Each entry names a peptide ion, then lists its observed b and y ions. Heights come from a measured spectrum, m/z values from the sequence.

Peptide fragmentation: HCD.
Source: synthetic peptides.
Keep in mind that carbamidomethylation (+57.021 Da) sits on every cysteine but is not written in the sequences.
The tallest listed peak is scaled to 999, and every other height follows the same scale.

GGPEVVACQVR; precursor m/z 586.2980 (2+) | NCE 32
mz 115.05 intens 3 b2
mz 175.12 intens 74 y1
mz 212.10 intens 90 b3
mz 274.19 intens 29 y2
mz 341.15 intens 225 b4
mz 366.69 intens 3 y6^2
mz 402.25 intens 35 y3
mz 440.21 intens 159 b5
mz 480.75 intens 2 y8^2
mz 529.28 intens 145 y9^2
mz 539.28 intens 34 b6
mz 562.28 intens 189 y4
mz 610.32 intens 10 b7
mz 633.31 intens 598 y5
mz 732.38 intens 999 y6
mz 831.45 intens 426 y7
mz 960.49 intens 128 y8
mz 1057.55 intens 9 y9

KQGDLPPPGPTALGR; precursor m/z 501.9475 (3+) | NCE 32
mz 175.12 intens 26 y1
mz 232.14 intens 9 y2
mz 257.16 intens 15 b2
mz 271.65 intens 9 b5^2
mz 307.68 intens 105 y6^2
mz 314.18 intens 10 b3
mz 320.18 intens 204 b6^2
mz 345.22 intens 21 y3
mz 368.70 intens 46 b7^2
mz 384.72 intens 56 y8^2
mz 416.26 intens 55 y4
mz 429.21 intens 48 b4
mz 433.25 intens 198 y9^2
mz 481.77 intens 73 y10^2
mz 517.31 intens 64 y5
mz 542.29 intens 999 b5
mz 614.36 intens 178 y6
mz 624.34 intens 5 y13^2
mz 639.35 intens 109 b6
mz 671.38 intens 260 y7
mz 736.40 intens 10 b7
mz 768.44 intens 776 y8
mz 865.49 intens 183 y9
mz 890.47 intens 43 b9
mz 962.54 intens 5 y10

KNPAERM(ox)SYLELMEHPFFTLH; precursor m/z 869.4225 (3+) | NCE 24
mz 156.08 intens 999 y1
mz 243.15 intens 42 b2
mz 269.16 intens 135 y2
mz 547.26 intens 38 b9^2
mz 603.80 intens 49 b10^2
mz 636.32 intens 57 y10^2
mz 668.32 intens 128 b11^2
mz 724.86 intens 141 b12^2
mz 757.38 intens 53 y12^2
mz 761.40 intens 248 y6
mz 790.38 intens 110 b13^2
mz 854.91 intens 186 b14^2
mz 898.46 intens 120 y7
mz 923.43 intens 331 b15^2
mz 971.96 intens 51 b16^2
mz 1169.55 intens 77 b19^2
mz 1182.56 intens 154 y19^2
mz 1226.10 intens 355 b20^2

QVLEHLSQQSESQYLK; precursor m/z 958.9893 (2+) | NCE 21
mz 147.11 intens 197 y1
mz 228.13 intens 203 b2
mz 260.20 intens 256 y2
mz 341.22 intens 124 b3
mz 423.26 intens 367 y3
mz 470.26 intens 223 b4
mz 607.32 intens 257 b5
mz 638.35 intens 425 y5
mz 720.40 intens 634 b6
mz 724.36 intens 469 y12^2
mz 788.88 intens 257 y13^2
mz 807.44 intens 196 b7
mz 829.39 intens 384 b14^2
mz 845.43 intens 720 y14^2
mz 854.43 intens 294 y7
mz 885.94 intens 614 b15^2
mz 935.49 intens 203 b8
mz 982.48 intens 342 y8
mz 1063.55 intens 396 b9
mz 1110.54 intens 260 y9
mz 1197.57 intens 999 y10
mz 1279.63 intens 249 b11
mz 1310.66 intens 369 y11
mz 1447.72 intens 440 y12
mz 1494.72 intens 167 b13
mz 1576.76 intens 182 y13

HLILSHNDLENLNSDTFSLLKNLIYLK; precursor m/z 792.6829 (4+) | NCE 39
mz 147.11 intens 382 y1
mz 251.15 intens 999 b2
mz 260.20 intens 328 y2
mz 351.21 intens 140 b6^2
mz 364.23 intens 241 b3
mz 408.23 intens 160 b7^2
mz 423.26 intens 340 y3
mz 446.29 intens 18 y7^2
mz 465.74 intens 962 b8^2
mz 467.25 intens 15 b12^3
mz 477.32 intens 97 b4
mz 502.83 intens 16 y8^2
mz 522.29 intens 160 b9^2
mz 534.27 intens 21 b14^3
mz 536.34 intens 131 y4
mz 559.37 intens 13 y9^2
mz 564.35 intens 118 b5
mz 586.81 intens 272 b10^2
mz 602.89 intens 32 y10^2
mz 606.30 intens 12 b16^3
mz 643.83 intens 400 b11^2
mz 649.43 intens 47 y5
mz 676.42 intens 15 y11^2
mz 700.37 intens 124 b12^2
mz 701.41 intens 55 b6
mz 726.94 intens 32 y12^2
mz 757.39 intens 36 b13^2
mz 763.47 intens 131 y6
mz 800.91 intens 19 b14^2
mz 815.45 intens 28 b7
mz 827.97 intens 13 y14^2
mz 840.43 intens 14 b22^3
mz 858.42 intens 29 b15^2
mz 885.00 intens 18 y15^2
mz 891.57 intens 119 y7
mz 908.94 intens 14 b16^2
mz 930.48 intens 71 b8
mz 998.56 intens 20 y17^2
mz 1004.65 intens 93 y8
mz 1043.56 intens 51 b9
mz 1117.73 intens 46 y9
mz 1172.61 intens 48 b10
mz 1204.77 intens 84 y10
mz 1286.65 intens 47 b11
mz 1351.83 intens 31 y11
mz 1399.73 intens 30 b12
mz 1452.88 intens 17 y12
mz 1654.94 intens 14 y14

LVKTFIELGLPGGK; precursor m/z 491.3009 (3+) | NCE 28
mz 147.11 intens 16 y1
mz 179.61 intens 44 y4^2
mz 204.13 intens 36 y2
mz 213.16 intens 88 b2
mz 236.15 intens 14 y5^2
mz 261.16 intens 58 y3
mz 295.19 intens 6 b5^2
mz 321.20 intens 79 y7^2
mz 341.25 intens 7 b3
mz 351.73 intens 11 b6^2
mz 358.21 intens 999 y4
mz 416.25 intens 59 b7^2
mz 442.30 intens 17 b4
mz 471.29 intens 98 y5
mz 472.79 intens 8 b8^2
mz 501.31 intens 12 b9^2
mz 515.80 intens 24 y10^2
mz 528.31 intens 858 y6
mz 589.37 intens 163 b5
mz 630.37 intens 258 y12^2
mz 641.40 intens 437 y7
mz 679.91 intens 57 y13^2
mz 702.45 intens 136 b6
mz 770.44 intens 213 y8
mz 831.50 intens 313 b7
mz 883.52 intens 24 y9
mz 944.58 intens 8 b8
mz 1001.60 intens 85 b9
mz 1030.59 intens 34 y10
mz 1114.69 intens 9 b10
mz 1131.64 intens 34 y11

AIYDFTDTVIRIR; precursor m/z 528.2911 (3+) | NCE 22
mz 185.13 intens 106 b2
mz 348.19 intens 10 b3
mz 379.26 intens 12 y6^2
mz 436.77 intens 7 y7^2
mz 463.22 intens 7 b4
mz 487.29 intens 29 y8^2
mz 560.83 intens 86 y9^2
mz 610.29 intens 1 b5
mz 618.34 intens 162 y10^2
mz 699.87 intens 999 y11^2
mz 756.41 intens 12 y12^2

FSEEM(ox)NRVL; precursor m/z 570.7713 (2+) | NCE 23
mz 132.10 intens 101 y1
mz 231.17 intens 146 y2
mz 235.11 intens 443 b2
mz 364.15 intens 72 b3
mz 387.27 intens 97 y3
mz 389.20 intens 19 y6^2
mz 453.72 intens 260 y7^2
mz 455.69 intens 459 b7^2
mz 493.19 intens 96 b4
mz 497.24 intens 246 y8^2
mz 501.31 intens 269 y4
mz 505.22 intens 999 b8^2
mz 640.23 intens 67 b5
mz 648.35 intens 372 y5
mz 754.27 intens 32 b6
mz 777.39 intens 584 y6
mz 906.43 intens 818 y7
mz 910.37 intens 206 b7
mz 993.47 intens 552 y8
mz 1009.44 intens 76 b8

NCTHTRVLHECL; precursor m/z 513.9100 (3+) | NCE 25
mz 132.10 intens 107 y1
mz 275.08 intens 227 b2
mz 292.13 intens 253 y2
mz 385.67 intens 39 b6^2
mz 421.18 intens 68 y3
mz 435.21 intens 50 b7^2
mz 463.75 intens 27 y7^2
mz 491.75 intens 54 b8^2
mz 558.23 intens 94 y4
mz 560.28 intens 213 b9^2
mz 582.80 intens 178 y9^2
mz 624.80 intens 299 b10^2
mz 633.32 intens 999 y10^2
mz 704.81 intens 303 b11^2
mz 713.34 intens 308 y11^2
mz 770.39 intens 25 y6
mz 982.49 intens 74 b8
mz 1027.54 intens 23 y8